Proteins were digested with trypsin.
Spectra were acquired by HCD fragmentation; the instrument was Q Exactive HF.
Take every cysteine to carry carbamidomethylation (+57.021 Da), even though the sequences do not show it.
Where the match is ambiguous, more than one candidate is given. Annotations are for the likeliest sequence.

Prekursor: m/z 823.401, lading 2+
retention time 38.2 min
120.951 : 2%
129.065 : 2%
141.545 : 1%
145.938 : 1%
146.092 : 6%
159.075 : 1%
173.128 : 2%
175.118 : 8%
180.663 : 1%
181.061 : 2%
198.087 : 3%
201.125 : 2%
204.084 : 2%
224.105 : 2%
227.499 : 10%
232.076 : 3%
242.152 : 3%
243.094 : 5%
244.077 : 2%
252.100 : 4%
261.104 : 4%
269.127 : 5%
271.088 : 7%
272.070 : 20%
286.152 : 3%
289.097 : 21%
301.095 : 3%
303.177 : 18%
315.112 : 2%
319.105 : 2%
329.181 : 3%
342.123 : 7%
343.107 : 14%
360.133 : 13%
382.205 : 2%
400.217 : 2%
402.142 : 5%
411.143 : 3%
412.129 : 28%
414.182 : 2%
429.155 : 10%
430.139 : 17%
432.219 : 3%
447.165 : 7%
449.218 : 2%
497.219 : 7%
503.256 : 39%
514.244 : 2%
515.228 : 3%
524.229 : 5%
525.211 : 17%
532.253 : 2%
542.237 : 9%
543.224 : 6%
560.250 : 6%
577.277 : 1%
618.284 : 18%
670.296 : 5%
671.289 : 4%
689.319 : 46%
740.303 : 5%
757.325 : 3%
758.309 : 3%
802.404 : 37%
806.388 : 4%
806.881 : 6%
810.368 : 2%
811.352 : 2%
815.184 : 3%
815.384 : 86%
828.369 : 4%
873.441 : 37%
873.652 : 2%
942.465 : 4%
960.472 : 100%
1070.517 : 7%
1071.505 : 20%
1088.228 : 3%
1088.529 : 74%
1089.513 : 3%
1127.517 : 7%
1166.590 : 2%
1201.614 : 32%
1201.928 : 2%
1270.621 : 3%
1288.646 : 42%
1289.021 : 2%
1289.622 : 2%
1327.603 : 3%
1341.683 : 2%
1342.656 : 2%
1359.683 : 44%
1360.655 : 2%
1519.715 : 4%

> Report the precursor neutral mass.
1644.787 Da, calculated as (m/z − 1.00728) × 2.

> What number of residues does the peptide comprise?
15 amino acid residues.

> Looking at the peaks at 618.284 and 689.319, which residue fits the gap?
Here the gap is 71.035, a match for alanine (A) with its residue mass of 71.037.

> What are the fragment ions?
y6 at 689.319 | y4 at 503.256 | y7 at 802.404 | y8 at 873.441 | b2 at 289.097 | b2-NH3 at 272.070 | y5 at 618.284 | y2 at 303.177 | b3-NH3 at 343.107 | b3 at 360.133 | y1 at 175.118 | b3-H2O at 342.123 | b2-H2O at 271.088 | a2 at 261.104 | y3 at 432.219 | y2-NH3 at 286.152

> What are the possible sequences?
{"QCATLQAAIADAEQR": "99%"}

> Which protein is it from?
IF rod domain-containing protein (KRT2, E1B991), residues 379 to 393.

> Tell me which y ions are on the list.
y1, y2, y3, y4, y5, y6, y7 and y8.